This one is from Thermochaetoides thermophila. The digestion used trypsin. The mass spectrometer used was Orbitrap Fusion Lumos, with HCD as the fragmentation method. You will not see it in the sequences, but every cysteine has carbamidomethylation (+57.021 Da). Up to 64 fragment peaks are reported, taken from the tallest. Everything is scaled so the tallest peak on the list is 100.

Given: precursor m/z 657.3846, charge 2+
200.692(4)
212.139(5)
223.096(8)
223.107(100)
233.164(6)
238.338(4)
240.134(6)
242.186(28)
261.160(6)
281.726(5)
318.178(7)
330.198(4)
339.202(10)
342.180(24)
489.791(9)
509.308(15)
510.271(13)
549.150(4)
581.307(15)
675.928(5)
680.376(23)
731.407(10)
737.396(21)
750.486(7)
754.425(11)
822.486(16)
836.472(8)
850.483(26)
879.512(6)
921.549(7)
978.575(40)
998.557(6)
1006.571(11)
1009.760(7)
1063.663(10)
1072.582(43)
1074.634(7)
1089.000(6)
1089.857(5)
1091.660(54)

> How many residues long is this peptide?
The peptide has 13 residues.

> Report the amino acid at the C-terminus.
G = glycine.

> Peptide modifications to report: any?
None.

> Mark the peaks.
223.107,y2+ +FG
731.407,y8+
1072.582,y11+ +PPF
242.186,b2+ +LK
822.486,b8+
921.549,b9+ +V
978.575,b10+ +G
489.791,b10++
1091.660,b11+ +L
318.178,y3-H2O+
1074.634,b11-NH3+
1063.663,a11+
233.164,int(LF-CO)
240.134,int(PAA)
261.160,int(LF)
339.202,int(PAAV)
342.180,int(PPF)
509.308,int(PAAVGL)
510.271,int(PPFPA)
581.307,int(PPFPAA)

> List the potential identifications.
{"LKPPFPAAVGLFG": "almost certain, 99%"}